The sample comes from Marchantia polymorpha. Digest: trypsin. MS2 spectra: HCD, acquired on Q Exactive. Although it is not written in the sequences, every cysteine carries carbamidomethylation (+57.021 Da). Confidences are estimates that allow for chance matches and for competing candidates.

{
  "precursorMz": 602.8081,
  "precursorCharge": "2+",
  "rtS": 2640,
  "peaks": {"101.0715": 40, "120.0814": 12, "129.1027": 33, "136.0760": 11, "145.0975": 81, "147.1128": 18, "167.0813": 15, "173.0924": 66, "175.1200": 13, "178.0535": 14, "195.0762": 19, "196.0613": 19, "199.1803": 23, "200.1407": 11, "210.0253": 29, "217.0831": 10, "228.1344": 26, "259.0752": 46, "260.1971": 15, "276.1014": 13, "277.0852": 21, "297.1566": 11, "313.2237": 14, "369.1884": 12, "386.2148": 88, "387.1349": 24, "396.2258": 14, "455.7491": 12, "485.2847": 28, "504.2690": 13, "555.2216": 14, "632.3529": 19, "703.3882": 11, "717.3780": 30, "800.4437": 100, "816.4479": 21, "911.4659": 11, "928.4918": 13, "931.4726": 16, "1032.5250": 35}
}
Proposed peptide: TATDVNVDEIK (0.99)
Elemental formula: C50H85N13O21 | Theoretical neutral mass: 1203.5983 Da | Bonds covered: 7 of 10 | Precursor neutral mass: 1203.602 Da
Peak annotations:
y1 147.1128
y2 260.1971
y4 504.2690
y6 717.3780
y7 816.4479
y8 931.4726
y9 1032.5250
b2 173.0924
y1-H2O 129.1027
a2 145.0975
Likely co-fragmented peptide: EM(ox)QPAFVPGGR (2+, m/z 602.79): y1 175.1200, b2 277.0852, y4 386.2148, y5 485.2847, y6 632.3529, y7 703.3882, y8 800.4437